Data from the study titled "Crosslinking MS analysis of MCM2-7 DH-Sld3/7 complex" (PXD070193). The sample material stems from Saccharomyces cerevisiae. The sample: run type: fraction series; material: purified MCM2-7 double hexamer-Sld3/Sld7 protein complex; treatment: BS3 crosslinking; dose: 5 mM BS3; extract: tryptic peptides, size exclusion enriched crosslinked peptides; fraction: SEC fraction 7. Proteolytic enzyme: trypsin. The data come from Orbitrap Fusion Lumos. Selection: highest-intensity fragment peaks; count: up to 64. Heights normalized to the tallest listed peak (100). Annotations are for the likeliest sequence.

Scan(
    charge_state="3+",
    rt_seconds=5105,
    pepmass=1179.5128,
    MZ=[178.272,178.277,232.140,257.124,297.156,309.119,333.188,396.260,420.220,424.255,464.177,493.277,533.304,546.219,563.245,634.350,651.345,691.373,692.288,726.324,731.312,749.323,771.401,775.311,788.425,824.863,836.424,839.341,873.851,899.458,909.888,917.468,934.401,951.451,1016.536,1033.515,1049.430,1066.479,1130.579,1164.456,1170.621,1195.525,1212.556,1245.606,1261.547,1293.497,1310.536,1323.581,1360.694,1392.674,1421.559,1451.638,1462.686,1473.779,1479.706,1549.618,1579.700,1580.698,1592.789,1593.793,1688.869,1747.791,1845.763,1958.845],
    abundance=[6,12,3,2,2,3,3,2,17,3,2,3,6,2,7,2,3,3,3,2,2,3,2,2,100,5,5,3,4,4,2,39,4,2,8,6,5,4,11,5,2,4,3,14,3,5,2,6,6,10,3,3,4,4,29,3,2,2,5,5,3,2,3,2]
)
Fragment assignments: 232.140 (y_2); 333.188 (y_3); 420.220 (y_4); 533.304 (y_5); 634.350 (y_6); 691.373 (y_7); 788.425 (y_8); 917.468 (y_9); 1016.536 (y_10); 1130.579 (y_11); 1245.606 (y_12); 1392.674 (y_13); 1479.706 (y_14); 1592.789 (y_15); 424.255 (b_4); 749.323 (b_7); 934.401 (b_9); 1049.430 (b_10); 1164.456 (b_11); 1293.497 (b_12); 1421.559 (b_13); 1549.618 (b_14); 771.401 (y_8-NH3); 899.458 (y_9-H2O); 1462.686 (y_14-NH3); 493.277 (b_5-H3PO4); 651.345 (b_7-H3PO4); 731.312 (b_7-H2O); 836.424 (b_9-H3PO4); 951.451 (b_10-H3PO4); 1066.479 (b_11-H3PO4); 1195.525 (b_12-H3PO4); 1323.581 (b_13-H3PO4); 1451.638 (b_14-H3PO4); 1579.700 (b_15-H3PO4); 1845.763 (b_17-H3PO4); 1958.845 (b_18-H3PO4); 396.260 (a_4); 257.124 (internal-QQ); 464.177 (internal-SFDN); 1580.698 (b_15-H3PO4 M+1); 1593.793 (y_15 M+1)
Call: LPNVS[Phospho]SAGQDDEQQQS[Phospho]VISFDNVEPGTISTGR isolated at M+1
Probability correct: 0.75
Other possibilities: LPNVSS[Phospho]AGQDDEQQQS[Phospho]VISFDNVEPGTISTGR isolated at M+1 (confidence 0.20)
These differ only in where the modification sits.
Species: Saccharomyces cerevisiae
Precursor neutral mass: 3535.517 Da (M+1 peak)